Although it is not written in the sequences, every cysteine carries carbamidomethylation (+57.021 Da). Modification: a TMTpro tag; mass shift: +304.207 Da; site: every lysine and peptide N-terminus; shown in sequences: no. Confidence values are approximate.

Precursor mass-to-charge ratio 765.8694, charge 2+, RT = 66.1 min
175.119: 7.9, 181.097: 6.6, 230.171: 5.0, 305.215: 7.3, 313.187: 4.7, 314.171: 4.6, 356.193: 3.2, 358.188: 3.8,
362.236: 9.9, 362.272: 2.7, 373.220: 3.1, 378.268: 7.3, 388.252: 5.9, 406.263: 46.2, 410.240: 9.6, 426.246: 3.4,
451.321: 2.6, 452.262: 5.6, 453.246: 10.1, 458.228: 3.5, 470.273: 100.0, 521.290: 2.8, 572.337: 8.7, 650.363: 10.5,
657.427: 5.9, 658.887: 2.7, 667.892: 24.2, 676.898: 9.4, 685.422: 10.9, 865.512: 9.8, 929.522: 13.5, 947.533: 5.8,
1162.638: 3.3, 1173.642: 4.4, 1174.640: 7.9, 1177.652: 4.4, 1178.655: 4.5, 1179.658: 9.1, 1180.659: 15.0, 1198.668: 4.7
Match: T[Phospho]PSLPT[Phospho]PPTR, tentative or TPS[Phospho]LPT[Phospho]PPTR, tentative
The fragments leave the site open.
Protein: Microtubule-associated protein tau (Mapt, P10637); Taxon: Mus musculus; Neutral mass: 1529.724 Da
Marked peaks for the first candidate: 175.119 [y1], 305.215 [whole tag], 356.193 [y3-NH3], 373.220 [y3], 452.262 [y4-H2O], 453.246 [y4-NH3], 458.228 [a1], 470.273 [y4], 572.337 [b3-H3PO4], 650.363 [y6-H3PO4], 685.422 [b4-H3PO4], 947.533 [y9-H3PO4]

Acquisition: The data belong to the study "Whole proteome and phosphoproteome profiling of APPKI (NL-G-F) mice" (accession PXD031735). The sample comes from Mus musculus. Experimental condition: material: brain. Peptides were produced with trypsin as the protease. Spectra from Q Exactive HF, fragmentation method HCD.